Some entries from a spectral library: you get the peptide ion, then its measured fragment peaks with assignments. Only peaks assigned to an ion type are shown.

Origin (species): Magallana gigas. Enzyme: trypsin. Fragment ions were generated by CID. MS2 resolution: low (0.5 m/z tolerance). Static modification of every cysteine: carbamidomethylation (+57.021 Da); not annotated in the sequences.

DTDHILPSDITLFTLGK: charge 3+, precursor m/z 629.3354
(390.5, 130) <y7 2+>
(418.3, 173) <y4>
(447.0, 106) <y8 2+>
(497.6, 123) <b9 2+>
(545.4, 81) <b10-H2O 2+>
(554.5, 616) <b10 2+>
(565.4, 836) <y5>
(566.3, 255) <y5 13C>
(582.4, 65) <b5>
(587.5, 173) <y11-H2O 2+>
(596.1, 643) <y11 2+ or b11-H2O 2+>
(605.0, 1000) <b11 2+>
(652.6, 720) <b12-H2O 2+ or y12 2+>
(661.6, 288) <b12 2+>
(678.4, 476) <y6>
(679.4, 158) <y6 13C>
(695.4, 414) <b6>
(696.4, 130) <b6 13C>
(726.1, 90) <b13-H2O 2+>
(735.1, 263) <b13 2+>
(779.5, 705) <y7>
(780.5, 282) <y7 13C>
(785.6, 269) <b14 2+>
(833.2, 302) <b15-H2O 2+>
(842.2, 146) <b15 2+>
(870.6, 132) <b16 2+>
(994.4, 247) <b9>
(995.4, 136) <b9 13C>
(1107.5, 74) <b10>
Estimated probability: 99%